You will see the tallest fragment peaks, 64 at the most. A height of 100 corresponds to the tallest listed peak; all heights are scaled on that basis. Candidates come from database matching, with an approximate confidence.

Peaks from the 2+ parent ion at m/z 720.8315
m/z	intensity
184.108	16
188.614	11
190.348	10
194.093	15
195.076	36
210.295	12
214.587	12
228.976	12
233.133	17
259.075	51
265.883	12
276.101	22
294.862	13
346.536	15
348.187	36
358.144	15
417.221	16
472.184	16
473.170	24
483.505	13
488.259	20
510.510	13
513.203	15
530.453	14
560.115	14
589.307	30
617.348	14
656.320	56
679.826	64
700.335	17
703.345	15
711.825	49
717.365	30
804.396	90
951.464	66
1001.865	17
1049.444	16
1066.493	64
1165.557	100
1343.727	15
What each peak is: 417.22 (y3), 488.26 (y4), 589.31 (y5), 717.37 (y6), 804.40 (y7), 951.46 (y8), 1066.49 (y9), 1165.56 (y10), 276.10 (b2), 700.34 (y6-NH3), 259.08 (b2-NH3), 358.14 (b3-NH3), 472.18 (b4-H2O), 473.17 (b4-NH3), 711.83 (p-H2O++)
Proposed peptide: QM[Oxidation]VDFSQTAQNR
Estimated probability: 0.99
Matched intensity: 56% | Cleavages seen: 8 of 11 | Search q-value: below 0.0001 | From protein: Nitroreductase domain-containing protein (CT0814, Q8KE76) | Species: Chlorobaculum tepidum | Measured neutral mass: 1439.648 Da | Order taken from the database: Q1-M2, Q10-R12

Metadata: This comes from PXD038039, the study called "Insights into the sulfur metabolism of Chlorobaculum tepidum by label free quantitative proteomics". Biological source: Chlorobaculum tepidum TLS. Experimental condition: material: whole cell lysate; time: 40 hours post incubation. The protein sample was treated with trypsin for digestion. Fragmentation = HCD.